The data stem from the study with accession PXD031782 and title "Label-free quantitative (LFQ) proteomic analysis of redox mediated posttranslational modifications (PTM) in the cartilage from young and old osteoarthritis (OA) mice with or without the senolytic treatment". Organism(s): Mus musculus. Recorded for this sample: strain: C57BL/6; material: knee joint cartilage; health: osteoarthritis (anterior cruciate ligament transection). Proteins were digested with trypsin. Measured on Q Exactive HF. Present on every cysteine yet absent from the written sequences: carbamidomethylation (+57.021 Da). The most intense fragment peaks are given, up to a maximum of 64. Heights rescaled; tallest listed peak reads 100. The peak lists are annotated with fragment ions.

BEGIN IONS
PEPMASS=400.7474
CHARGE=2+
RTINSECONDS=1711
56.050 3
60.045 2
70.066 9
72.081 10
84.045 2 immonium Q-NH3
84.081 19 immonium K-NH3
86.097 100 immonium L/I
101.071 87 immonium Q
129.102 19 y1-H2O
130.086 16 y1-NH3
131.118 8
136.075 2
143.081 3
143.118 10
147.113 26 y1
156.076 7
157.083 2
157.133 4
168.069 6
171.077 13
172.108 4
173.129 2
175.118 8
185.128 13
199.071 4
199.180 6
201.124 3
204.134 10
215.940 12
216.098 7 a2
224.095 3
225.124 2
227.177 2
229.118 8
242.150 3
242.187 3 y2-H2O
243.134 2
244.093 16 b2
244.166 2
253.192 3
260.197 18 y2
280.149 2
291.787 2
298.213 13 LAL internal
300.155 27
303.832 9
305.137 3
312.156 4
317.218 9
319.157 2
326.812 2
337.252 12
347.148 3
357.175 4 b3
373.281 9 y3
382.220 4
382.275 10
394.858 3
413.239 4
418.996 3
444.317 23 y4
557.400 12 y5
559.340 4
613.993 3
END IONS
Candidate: DQLALLK
How sure: 0.45
Competing matches: DQIALLK, probability 0.45